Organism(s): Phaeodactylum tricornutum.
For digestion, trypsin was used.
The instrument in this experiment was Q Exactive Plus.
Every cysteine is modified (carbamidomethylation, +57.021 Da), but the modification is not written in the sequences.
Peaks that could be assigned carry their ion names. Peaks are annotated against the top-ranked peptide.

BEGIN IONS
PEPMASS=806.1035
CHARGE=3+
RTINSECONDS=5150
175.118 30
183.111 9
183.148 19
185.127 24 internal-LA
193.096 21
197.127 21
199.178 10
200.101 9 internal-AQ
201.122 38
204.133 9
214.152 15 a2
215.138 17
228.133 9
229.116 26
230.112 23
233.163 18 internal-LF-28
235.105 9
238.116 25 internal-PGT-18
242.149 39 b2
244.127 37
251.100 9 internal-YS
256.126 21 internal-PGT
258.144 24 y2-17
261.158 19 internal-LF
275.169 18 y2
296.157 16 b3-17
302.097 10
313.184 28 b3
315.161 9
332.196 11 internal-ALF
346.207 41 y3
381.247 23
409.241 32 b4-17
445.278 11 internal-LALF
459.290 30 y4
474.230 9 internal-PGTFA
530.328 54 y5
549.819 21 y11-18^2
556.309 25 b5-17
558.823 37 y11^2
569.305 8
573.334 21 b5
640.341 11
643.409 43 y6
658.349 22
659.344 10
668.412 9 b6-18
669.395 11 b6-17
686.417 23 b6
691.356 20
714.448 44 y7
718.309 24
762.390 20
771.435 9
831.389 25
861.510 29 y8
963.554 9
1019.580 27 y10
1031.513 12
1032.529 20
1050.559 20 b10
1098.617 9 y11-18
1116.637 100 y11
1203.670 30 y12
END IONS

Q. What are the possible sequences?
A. QLALFLYSGGYSPGTFALALAQK
Confidence in the match: 99%